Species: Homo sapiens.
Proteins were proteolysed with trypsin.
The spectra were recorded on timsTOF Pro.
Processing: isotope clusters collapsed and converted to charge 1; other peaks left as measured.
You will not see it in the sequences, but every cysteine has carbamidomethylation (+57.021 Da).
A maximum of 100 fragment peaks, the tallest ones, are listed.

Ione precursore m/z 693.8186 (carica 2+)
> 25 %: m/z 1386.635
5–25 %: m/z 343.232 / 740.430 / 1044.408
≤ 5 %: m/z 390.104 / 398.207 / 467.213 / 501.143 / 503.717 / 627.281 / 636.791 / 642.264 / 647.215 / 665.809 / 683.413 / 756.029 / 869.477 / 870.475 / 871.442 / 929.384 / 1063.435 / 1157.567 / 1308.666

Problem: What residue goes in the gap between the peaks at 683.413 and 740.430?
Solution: A residue mass of 57.021, that of glycine (G), matches the observed gap of 57.017.

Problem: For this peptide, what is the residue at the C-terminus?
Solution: K (lysine).

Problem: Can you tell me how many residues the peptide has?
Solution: 13 residues long.

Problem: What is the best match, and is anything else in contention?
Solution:
1) GGDCQEGPKDPVK | 0.99

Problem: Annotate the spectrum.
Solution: 343.232 is y3; 390.104 is b4; 398.207 is internal GPKD; 501.143 is b5-NH3; 636.791 is y11++; 647.215 is b6; 683.413 is y6; 740.430 is y7; 869.477 is y8; 929.384 is b9; 1044.408 is b10; 1157.567 is y10; 1386.635 is precursor